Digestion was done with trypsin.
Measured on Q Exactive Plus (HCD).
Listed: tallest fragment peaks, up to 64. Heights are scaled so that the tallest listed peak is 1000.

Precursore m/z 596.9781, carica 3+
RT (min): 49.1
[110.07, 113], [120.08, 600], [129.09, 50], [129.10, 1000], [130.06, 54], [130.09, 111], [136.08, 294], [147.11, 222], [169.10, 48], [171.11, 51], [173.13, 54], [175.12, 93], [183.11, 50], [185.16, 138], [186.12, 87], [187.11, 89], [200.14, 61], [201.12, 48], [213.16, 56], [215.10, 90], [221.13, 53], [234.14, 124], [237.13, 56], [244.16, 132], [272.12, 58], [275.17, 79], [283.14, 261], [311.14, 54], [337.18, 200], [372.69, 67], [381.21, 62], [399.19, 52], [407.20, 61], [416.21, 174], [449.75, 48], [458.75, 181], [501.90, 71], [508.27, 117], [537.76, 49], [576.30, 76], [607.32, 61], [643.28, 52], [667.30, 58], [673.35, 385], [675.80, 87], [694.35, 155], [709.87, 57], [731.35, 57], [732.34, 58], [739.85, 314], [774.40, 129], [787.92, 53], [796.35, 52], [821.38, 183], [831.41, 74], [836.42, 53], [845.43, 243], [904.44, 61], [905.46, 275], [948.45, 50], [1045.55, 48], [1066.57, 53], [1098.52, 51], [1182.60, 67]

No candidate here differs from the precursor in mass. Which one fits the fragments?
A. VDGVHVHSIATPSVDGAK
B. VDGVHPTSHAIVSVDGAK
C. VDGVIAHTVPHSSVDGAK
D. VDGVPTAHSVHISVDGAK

A; VDGVHVHSIATPSVDGAK.

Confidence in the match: 99%
Peak annotations: immonium H at 110.07, y1-H2O at 129.10, y1-NH3 at 130.09, y1 at 147.11, a2 at 187.11, y2-H2O at 200.14, y2-NH3 at 201.12, b2 at 215.10, b3 at 272.12, y3 at 275.17, y7²⁺ at 337.18, b7²⁺ at 372.69, PSVD internal at 399.19, b8-H2O²⁺ at 407.20, b8²⁺ at 416.21, b10²⁺ at 508.27, y6 at 576.30, b6 at 607.32, y7 at 673.35, y14²⁺ at 709.87, y8 at 774.40, y16²⁺ at 787.92, b8 at 831.41, y17-H2O²⁺ at 836.42, y9 at 845.43, y11 at 1045.55, y12 at 1182.60